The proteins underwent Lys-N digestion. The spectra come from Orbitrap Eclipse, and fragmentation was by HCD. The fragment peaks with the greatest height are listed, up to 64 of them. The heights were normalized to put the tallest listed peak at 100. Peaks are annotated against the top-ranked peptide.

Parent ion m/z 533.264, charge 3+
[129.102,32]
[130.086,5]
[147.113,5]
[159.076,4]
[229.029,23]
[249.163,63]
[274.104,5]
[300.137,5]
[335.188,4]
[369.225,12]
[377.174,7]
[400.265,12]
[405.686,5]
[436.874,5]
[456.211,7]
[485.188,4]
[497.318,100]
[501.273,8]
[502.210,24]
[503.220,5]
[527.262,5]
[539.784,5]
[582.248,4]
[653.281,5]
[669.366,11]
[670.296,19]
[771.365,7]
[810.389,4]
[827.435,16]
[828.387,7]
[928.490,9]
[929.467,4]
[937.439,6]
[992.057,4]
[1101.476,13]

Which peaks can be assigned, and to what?
ion	m/z
y1	147.113
y3	400.265
y4	497.318
y4(2+)	249.163
y6	669.366
y6(2+)	335.188
y8	827.435
y9	928.490
b4	502.210
b5(2+)	300.137
b6	670.296
b11	1101.476
y1-H2O	129.102
y1-NH3	130.086
y11-H2O(2+)	539.784
b4-NH3	485.188
b5-NH3	582.248
b6-NH3	653.281
b7-H2O(2+)	377.174
b8-H2O(2+)	405.686
b9-H2O(2+)	456.211
precursor-H2O(3+)	527.262
int(TG)	159.076
int(TGD)	274.104

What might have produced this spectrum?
{"KEEDPATGTGDPPRK": "firm"}